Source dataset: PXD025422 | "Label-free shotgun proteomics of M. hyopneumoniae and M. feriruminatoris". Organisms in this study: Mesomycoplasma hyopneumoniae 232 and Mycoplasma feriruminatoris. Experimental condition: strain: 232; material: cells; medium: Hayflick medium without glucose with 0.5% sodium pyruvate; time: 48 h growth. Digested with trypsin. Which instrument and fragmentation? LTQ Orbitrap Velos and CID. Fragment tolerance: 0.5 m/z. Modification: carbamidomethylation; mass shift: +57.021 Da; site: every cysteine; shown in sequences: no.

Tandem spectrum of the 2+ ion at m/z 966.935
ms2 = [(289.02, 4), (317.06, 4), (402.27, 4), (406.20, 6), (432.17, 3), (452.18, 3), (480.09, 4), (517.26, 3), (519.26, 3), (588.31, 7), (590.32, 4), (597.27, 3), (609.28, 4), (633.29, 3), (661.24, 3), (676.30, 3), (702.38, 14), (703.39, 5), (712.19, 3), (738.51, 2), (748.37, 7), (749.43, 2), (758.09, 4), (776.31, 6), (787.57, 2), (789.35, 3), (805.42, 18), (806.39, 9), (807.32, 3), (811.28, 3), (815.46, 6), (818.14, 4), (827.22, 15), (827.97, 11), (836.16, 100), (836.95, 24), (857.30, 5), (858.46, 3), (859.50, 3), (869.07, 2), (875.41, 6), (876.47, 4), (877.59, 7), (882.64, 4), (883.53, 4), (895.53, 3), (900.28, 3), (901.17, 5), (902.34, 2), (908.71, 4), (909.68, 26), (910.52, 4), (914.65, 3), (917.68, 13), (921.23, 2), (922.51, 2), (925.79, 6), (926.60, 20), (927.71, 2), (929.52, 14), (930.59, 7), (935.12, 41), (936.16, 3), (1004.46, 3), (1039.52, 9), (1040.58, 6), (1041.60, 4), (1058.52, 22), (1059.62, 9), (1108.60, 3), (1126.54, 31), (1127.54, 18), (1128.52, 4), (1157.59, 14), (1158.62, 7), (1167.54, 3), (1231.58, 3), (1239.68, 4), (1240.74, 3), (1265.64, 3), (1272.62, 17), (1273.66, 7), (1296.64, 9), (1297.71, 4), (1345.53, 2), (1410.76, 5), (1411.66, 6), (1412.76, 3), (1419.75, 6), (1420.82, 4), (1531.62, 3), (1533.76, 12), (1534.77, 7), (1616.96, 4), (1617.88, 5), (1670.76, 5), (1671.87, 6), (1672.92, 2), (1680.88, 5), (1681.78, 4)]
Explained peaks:
402.27	y3 +INR
588.31	y4 +W
702.38	y5 +N
815.46	y6 +L
929.52	y7 +N
1058.52	y8 +E
1157.59	y9 +V
1272.62	y10 +D
1419.75	y11 +F
1533.76	y12 +N
909.68	y14^2 +HM(+15.99)
661.24	b5
776.31	b6 +D
875.41	b7 +V
1004.46	b8 +E
1231.58	b10 +NL
1345.53	b11 +N
1531.62	b12 +W
857.30	b7-H2O
633.29	a5
748.37	a6
703.39	y5 13C
876.47	b7 13C
930.59	y7 13C
1059.62	y8 13C
1158.62	y9 13C
1273.66	y10 13C
1420.82	y11 13C
1534.77	y12 13C
Candidate: DHM(+15.99)NFDVENLNWINR
Match probability: 99%
Mods: oxidation on M3 | Theoretical neutral mass: 1931.8584 Da | Share of listed intensity explained: 31% | Bond coverage: 11 of 14 | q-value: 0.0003 | Protein: transketolase (tktA, Q600M4) | Location: 46-60 | Protein's organism: Mesomycoplasma hyopneumoniae | Order not shown by the fragments: H2-M3, I13-R15